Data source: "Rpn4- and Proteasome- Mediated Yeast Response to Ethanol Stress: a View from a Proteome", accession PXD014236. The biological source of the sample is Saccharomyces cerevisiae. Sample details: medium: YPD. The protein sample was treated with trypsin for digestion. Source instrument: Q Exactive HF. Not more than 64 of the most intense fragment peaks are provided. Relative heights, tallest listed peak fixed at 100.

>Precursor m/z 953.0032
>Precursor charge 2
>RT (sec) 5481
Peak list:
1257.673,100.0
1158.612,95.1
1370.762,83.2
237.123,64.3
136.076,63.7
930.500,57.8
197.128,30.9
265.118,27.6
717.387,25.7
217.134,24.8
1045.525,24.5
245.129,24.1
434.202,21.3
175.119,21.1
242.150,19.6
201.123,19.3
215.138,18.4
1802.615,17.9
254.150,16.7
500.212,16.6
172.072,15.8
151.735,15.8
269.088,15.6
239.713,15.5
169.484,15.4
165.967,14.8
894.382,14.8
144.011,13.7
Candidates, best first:
1. TYGNVLVLDNVIQATER	0.99
Mods: none
Calculated monoisotopic mass: 1904.0003 Da
Mass error: -4.5 ppm
Backbone bonds with an ion: 8 of 16
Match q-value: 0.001
Protein's organism: Saccharomyces cerevisiae
Precursor neutral mass: 1903.992 Da
Fragment matches: 175.12 (y1), 717.39 (y6), 930.50 (y8), 1045.53 (y9), 1158.61 (y10), 1257.67 (y11), 1370.76 (y12), 265.12 (b2), 237.12 (a2), 172.07 (internal GN), 242.15 (internal IQ), 434.20 (internal YGNV), 136.08 (Imm-Y)